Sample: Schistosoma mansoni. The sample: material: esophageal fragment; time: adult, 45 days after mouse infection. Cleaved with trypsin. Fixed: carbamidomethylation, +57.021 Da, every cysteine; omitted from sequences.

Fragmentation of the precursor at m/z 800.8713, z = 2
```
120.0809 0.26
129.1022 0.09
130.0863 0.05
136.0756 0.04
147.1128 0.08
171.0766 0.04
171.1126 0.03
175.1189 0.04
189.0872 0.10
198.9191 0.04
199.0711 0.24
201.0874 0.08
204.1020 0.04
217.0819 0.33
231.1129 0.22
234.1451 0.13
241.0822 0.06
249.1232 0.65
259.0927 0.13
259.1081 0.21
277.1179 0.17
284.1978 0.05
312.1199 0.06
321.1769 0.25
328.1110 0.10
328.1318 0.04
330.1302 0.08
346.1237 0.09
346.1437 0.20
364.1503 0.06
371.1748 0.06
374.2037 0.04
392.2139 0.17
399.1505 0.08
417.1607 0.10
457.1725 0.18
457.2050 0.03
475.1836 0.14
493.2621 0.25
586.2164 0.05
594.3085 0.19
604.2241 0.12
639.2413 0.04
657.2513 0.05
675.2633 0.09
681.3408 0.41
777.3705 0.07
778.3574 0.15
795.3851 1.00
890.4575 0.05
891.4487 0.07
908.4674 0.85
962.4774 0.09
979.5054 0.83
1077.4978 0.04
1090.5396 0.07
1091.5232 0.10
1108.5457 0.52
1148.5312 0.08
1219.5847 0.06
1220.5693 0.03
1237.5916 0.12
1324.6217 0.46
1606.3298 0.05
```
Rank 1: EFSEEALNSTTASSK
Certainty: 99%
Calculated monoisotopic mass: 1599.7264 Da
Precursor mass error: +1.0 ppm
Intensity explained: 89%
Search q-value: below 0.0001
Observed mass: 1599.728 Da
Order not fixed by the main ion series: E1-F2
Assigned peaks:
y8+ 795.3851
y9+ 908.4674
y10+ 979.5054
a2+ 249.1232
y11+ 1108.5457
y13+ 1324.6217
y7+ 681.3408
int(SE) 217.0819
Imm-F 120.0809
y5+ 493.2621
y3+ 321.1769
int(SE-H2O) 199.0711
b2-H2O+ 259.1081
b3-H2O+ 346.1437
y6+ 594.3085
y4+ 392.2139
b2+ 277.1179
y8-NH3+ 778.3574
b4-H2O+ 475.1836
int(EE) 259.0927
y2+ 234.1451
y12+ 1237.5916
b5-H2O+ 604.2241
int(ST) 189.0872
int(SEEA) 417.1607
int(SEE-H2O) 328.1110
y11-NH3+ 1091.5232
y10-NH3+ 962.4774
y1-H2O+ 129.1022
b6-H2O+ 675.2633
int(SEE) 346.1237
y1+ 147.1128
int(EEA) 330.1302
int(EA) 201.0874
y11-H2O+ 1090.5396
y8-H2O+ 777.3705
y9-NH3+ 891.4487
int(EE-H2O) 241.0822
y12-H2O+ 1219.5847
b3+ 364.1503
int(EEA-H2O) 312.1199
y9-H2O+ 890.4575
y1-NH3+ 130.0863
y4-H2O+ 374.2037
int(ST-H2O) 171.0766
y12-NH3+ 1220.5693